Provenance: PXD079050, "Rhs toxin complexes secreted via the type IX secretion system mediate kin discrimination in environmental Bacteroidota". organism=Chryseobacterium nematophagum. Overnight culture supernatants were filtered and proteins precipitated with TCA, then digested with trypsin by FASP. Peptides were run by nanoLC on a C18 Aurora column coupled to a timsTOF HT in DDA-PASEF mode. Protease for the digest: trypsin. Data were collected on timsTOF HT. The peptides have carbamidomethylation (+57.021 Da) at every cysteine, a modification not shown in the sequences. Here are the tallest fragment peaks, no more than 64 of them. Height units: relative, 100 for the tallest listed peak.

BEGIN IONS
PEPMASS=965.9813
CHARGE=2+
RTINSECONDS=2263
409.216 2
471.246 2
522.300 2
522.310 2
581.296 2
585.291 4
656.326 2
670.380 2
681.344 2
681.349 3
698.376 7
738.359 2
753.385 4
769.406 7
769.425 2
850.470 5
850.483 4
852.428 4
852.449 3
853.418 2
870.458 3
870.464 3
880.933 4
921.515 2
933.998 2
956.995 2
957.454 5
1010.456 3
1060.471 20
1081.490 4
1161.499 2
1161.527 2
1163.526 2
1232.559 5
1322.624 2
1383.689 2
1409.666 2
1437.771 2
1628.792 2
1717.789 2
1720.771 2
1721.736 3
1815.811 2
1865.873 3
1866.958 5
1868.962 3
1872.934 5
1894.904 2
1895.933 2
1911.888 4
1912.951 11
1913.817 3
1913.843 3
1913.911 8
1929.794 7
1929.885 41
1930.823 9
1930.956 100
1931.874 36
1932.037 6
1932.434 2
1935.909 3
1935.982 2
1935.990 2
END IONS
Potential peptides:
#1 GIHTLSQLATEEM(+15.99)EISR	highly likely, 90%
Formula: C80H135N23O30S
Calculated mass: 1929.9466 Da
Precursor error: +0.8 ppm
Share of listed intensity explained: 34%
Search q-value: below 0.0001
Neutral mass: 1929.948 Da
Order taken from the database: G1-I2, H3-T4, Q7-L8, T10-R17
Fragment ions: {"b4": 409.216, "b5": 522.300, "b8": 850.483, "y15^2": 880.933, "b9": 921.515, "parent-H2O^2": 956.995, "parent-NH3^2": 957.454, "y8": 1010.456, "y9": 1081.490, "y11": 1322.624, "y12": 1409.666, "parent": 1930.956}
Further peaks fit a co-eluting peptide: IVEENIATPEQVDDAMR (2+), giving b4 471.246, b5 585.291, b6 698.376, b8 870.464, y9 1060.471, y10 1161.527, y11 1232.559, y15 1717.789